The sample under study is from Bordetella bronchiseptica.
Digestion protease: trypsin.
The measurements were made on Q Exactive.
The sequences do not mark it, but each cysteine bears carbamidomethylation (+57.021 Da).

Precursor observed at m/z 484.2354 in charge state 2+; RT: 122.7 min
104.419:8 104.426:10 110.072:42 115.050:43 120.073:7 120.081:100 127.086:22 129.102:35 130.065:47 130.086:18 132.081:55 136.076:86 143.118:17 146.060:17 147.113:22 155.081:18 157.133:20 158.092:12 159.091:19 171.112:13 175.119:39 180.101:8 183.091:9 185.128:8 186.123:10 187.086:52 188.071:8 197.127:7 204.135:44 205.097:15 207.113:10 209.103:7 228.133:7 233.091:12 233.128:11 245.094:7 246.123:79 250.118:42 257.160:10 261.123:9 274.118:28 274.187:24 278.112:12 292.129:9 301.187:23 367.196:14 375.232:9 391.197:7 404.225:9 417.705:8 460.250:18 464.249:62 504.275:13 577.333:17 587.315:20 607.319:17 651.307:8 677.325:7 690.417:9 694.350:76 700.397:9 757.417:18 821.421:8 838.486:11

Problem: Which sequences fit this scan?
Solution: SWSFGEVR (firm, 99%)

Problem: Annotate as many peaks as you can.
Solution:
mz,ion
175.119,y1 +R
274.187,y2 +V
460.250,y4 +GE
607.319,y5 +F
694.350,y6 +S
274.118,b2 +SW
158.092,y1-NH3
257.160,y2-NH3
677.325,y6-NH3
246.123,a2
292.129,internal-SFG
120.081,immonium F
159.091,immonium W
Likely also present: FGLM(+15.99)ELSR (2+), giving b2 205.097, y3 375.232, y4 504.275, y5 651.307, y7 821.421